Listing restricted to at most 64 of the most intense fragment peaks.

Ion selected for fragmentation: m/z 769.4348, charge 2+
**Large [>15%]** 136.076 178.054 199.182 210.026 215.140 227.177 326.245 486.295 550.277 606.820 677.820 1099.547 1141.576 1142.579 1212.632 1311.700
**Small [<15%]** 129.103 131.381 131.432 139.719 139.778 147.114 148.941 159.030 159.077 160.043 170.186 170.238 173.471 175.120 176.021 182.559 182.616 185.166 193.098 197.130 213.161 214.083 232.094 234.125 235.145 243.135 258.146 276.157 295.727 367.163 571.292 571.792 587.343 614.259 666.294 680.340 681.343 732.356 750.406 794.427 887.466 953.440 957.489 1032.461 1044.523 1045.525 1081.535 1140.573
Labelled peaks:
147.11	y(1)
276.16	y(2)
486.30	y(4)
587.34	y(5)
750.41	y(6)
887.47	y(7)
1099.55	y(9)
550.28	y(9)^2
1212.63	y(10)
606.82	y(10)^2
1311.70	y(11)
227.18	b(2)
326.25	b(3)
129.10	y(1)-H2O
258.15	y(2)-H2O
1081.54	y(9)-H2O
199.18	a(2)
185.17	int LV-CO
213.16	int LV
215.14	int IE-CO
243.14	int IE
614.26	int PDHYT
136.08	imm. Y
Sequences that fit:
1. ILVLPDHYTPIEK (0.99)
Modifications: none
Chemical formula: C73H116N16O20
Bonds covered: 9 of 12
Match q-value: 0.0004
Organism: Kuenenia stuttgartiensis
Stretches of unproven order: P5-D6, P10-I11

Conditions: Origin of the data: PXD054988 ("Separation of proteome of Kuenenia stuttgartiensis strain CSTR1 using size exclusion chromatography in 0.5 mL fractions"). The analysed material came from Candidatus Kuenenia stuttgartensis. Recorded for this sample: run type: fraction series; strain: CSTR1; material: cell extract; extract: size exclusion fraction F18 (0.5 mL); fraction: F18. The peptides result from digestion with trypsin. Mass spectrometer: Orbitrap Fusion. Fragmentation method: HCD.